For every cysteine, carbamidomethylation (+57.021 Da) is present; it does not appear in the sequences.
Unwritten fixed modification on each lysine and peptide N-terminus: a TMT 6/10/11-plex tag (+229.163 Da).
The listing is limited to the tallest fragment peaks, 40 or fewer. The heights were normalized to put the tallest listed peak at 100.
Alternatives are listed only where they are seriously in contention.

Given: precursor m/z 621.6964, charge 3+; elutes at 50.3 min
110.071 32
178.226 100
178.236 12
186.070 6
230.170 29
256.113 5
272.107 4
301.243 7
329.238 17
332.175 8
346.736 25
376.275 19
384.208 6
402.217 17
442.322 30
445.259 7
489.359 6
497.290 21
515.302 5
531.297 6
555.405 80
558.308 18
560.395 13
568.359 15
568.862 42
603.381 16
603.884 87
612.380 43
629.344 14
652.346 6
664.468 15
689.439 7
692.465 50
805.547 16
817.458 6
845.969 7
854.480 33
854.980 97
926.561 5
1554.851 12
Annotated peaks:
230.170: tag ion
376.275: y1
489.359: y2
558.308: b3
560.395: y3
629.344: b4
652.346: b9²⁺
689.439: y4
Hits:
1. AQEALREFEAIK 0.90
Theoretical neutral mass: 1862.0667 Da
Error: +0.3 ppm
Share of listed intensity explained: 12%
From protein: Tetratricopeptide repeat domain 21B (Ttc21b, A0A8I6GBB8)
Position in protein: 53-64
Taxon: Rattus norvegicus
Order taken from the database: A1-E3, L5-F8

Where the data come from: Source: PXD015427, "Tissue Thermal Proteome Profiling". Source organism: Rattus norvegicus. Peptides were produced with trypsin as the protease. Fragmentation: HCD; instrument: Q Exactive.